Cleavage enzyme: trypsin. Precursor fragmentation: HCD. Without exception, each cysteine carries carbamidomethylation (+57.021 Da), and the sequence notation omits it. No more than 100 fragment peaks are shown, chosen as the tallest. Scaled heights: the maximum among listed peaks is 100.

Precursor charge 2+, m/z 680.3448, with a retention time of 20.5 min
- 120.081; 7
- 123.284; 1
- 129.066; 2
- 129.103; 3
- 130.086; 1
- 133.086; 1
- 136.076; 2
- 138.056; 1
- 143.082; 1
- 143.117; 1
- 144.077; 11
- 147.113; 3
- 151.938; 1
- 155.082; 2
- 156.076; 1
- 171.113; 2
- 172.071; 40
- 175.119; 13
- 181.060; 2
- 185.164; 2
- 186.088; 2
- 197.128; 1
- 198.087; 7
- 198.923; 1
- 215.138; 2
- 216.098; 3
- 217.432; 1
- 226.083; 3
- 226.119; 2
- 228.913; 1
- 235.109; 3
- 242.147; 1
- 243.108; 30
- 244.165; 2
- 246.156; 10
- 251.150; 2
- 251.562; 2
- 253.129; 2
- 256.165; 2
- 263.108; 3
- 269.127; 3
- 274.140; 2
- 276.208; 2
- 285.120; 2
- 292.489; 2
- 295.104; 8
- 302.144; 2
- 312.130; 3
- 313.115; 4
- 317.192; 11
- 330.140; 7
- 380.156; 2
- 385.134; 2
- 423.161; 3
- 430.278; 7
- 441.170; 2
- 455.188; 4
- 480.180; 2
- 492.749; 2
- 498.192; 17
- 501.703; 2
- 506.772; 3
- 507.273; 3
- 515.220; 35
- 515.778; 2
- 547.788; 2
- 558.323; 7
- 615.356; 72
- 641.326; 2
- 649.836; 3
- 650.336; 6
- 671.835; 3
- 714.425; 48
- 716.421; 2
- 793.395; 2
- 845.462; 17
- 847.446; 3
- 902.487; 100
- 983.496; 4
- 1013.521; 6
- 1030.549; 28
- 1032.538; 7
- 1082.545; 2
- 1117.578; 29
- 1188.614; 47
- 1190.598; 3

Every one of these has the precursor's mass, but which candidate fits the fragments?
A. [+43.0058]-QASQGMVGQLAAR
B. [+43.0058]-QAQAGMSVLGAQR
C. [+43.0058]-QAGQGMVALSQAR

The answer is A. Matched b and y ions: 16 for A, 5 for B and 6 for C.

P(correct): 99%
Assignments: internal AA at 143.08; a1 at 144.08; b1 at 172.07; y1 at 175.12; internal QG at 186.09; internal SQ-H2O at 198.09; internal SQ at 216.10; b2-NH3 at 226.08; internal QL at 242.15; b2 at 243.11; y2 at 246.16; internal LAA at 256.17; a3 at 302.14; b3-H2O at 312.13; b3-NH3 at 313.12; y3 at 317.19; b3 at 330.14; y4 at 430.28; b4-NH3 at 441.17; b5-NH3 at 498.19; b5 at 515.22; y10++ at 515.78; y6 at 615.36; p-NH3++ at 671.84; y7 at 714.43; y8 at 845.46; y9 at 902.49; y10-NH3 at 1013.52; y10 at 1030.55; y11 at 1117.58; y12 at 1188.61